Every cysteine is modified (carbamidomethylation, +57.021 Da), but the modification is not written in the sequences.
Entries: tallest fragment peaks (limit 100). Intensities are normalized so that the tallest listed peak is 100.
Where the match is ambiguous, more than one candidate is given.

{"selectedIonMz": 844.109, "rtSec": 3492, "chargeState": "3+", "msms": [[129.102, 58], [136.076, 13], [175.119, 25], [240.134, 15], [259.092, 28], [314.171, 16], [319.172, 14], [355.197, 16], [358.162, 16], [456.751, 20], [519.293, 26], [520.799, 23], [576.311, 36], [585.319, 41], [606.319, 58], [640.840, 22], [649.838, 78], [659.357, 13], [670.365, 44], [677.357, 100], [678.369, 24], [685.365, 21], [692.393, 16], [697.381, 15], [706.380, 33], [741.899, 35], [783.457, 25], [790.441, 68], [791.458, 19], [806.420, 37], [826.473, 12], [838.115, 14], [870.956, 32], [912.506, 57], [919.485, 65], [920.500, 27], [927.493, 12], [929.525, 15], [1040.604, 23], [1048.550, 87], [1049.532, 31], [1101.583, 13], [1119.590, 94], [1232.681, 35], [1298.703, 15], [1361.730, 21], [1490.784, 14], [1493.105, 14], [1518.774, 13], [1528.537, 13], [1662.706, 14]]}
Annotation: y1 at 175.119, y3 at 319.172, y5 at 519.293, y6 at 606.319, y7 at 677.357, y8 at 790.441, y9 at 919.485, b6 at 670.365, b7 at 783.457, b8 at 912.506, b8 2+ at 456.751, b9 at 1040.604, b9 2+ at 520.799, b10 2+ at 585.319, b11 2+ at 649.838, b12 2+ at 706.380, b13 2+ at 741.899, b14 2+ at 806.420, b15 2+ at 870.956, b16 2+ at 927.493, y7-H2O at 659.357, b10-H2O 2+ at 576.311, b11-H2O 2+ at 640.840, b12-H2O 2+ at 697.381, parent-H2O 3+ at 838.115, int. EE at 259.092, int. ELA at 314.171, int. DLE at 358.162
Leading candidate: ARKQADLEKEELAEELASSLSGR (confident)
Modified residues: none
Molecular formula: C105H180N32O40
Monoisotopic mass: 2529.3035 Da
Intensity explained: 62%
Backbone bonds with an ion: 15 of 22
Protein match: Myosin-11 (MYH11, P35749)
Residues: 1702-1724
Taxon: Homo sapiens
Observed mass: 2529.305 Da
Order not fixed by the main ion series: A1-D6, S19-L20, S21-G22

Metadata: Sample source (organism): Homo sapiens. Sample details: clinical group: histologically normal; time: fetal; material: gut; extract: basic reversed-phase peptide fractionation; method: basic reversed-phase fractionation, LTQ Orbitrap Elite; fraction: 04. The digest was prepared with trypsin. The method of fragmentation was HCD.